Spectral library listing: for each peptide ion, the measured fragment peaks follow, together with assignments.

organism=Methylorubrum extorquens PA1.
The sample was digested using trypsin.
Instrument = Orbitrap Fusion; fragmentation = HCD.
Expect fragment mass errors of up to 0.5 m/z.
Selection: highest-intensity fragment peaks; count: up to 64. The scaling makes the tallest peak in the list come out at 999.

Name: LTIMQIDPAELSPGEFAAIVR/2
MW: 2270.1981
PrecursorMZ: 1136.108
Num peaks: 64
175.09 340 y1+
197.10 143 b2-H2O+
215.15 162 b2+
242.18 116
260.08 304
274.18 265 y2+
310.23 999 b3-H2O+
328.35 381 b3+
346.25 214
356.17 132
357.20 164
373.26 345
387.37 159 y3+
411.22 117
413.21 113
431.30 153 a4+
439.37 148
456.55 220
458.37 321 y4+
459.29 229
474.34 122
476.30 185
490.75 171
529.45 217 y5+
541.26 125
552.44 259
554.47 153
562.39 283
563.24 120
569.39 336 b5-H2O+
570.50 304
587.46 457 b5+
588.40 233 b5+ 13C
591.31 137
655.67 126
665.53 172
672.55 111 a6+
676.59 243 y6+
682.58 360 b6-H2O+
683.65 220
700.63 258 b6+
729.04 183 y14++
730.48 110
789.80 111
797.69 167 b7-H2O+
815.58 212 b7+
816.67 122 b7+ 13C
959.84 771 y9+
960.87 200 y9+ 13C
972.77 133 y18++
1012.29 225
1030.34 125
1046.72 398 y10+
1047.86 201 y10+ 13C
1055.12 115
1119.46 189
1127.97 146
1132.97 145
1159.84 210 y11+
1160.84 383
1456.94 449 y14+
1457.94 550
1571.97 154 y15+
1572.98 171 y15+ 13C
ID confidence: 0.99

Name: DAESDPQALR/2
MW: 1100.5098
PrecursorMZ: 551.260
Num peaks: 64
129.42 81
141.05 43
157.06 61
159.08 411 a2+
175.13 180 y1+
187.16 550 b2+
191.09 37
199.15 53
226.20 71
272.11 36
280.07 71
284.24 60
288.26 109 y2+
289.24 725
292.67 155 y5++
298.14 48 b3-H2O+
312.04 41
314.06 47
316.18 195 b3+
319.13 38
325.15 49
341.62 80
343.83 58
359.31 125 y3+
367.06 38
383.21 36
385.24 69 b4-H2O+
394.12 44
403.17 66 b4+
410.34 57
421.09 100
458.41 35
469.89 60
481.49 45
484.82 36
485.44 36
487.52 39 y4+
490.49 39
500.47 92
501.29 50
505.67 60
510.96 42
515.38 55
516.13 35
517.37 39
518.61 85
529.77 119
533.64 48
534.52 76
542.73 99
562.39 40
568.77 50
584.49 999 y5+
585.51 172 y5+ 13C
592.65 60
615.46 36
699.48 79 y6+
712.55 38
714.24 77
753.25 60
775.81 39
786.52 362 y7+
787.52 123 y7+ 13C
915.47 177 y8+
ID confidence: 0.99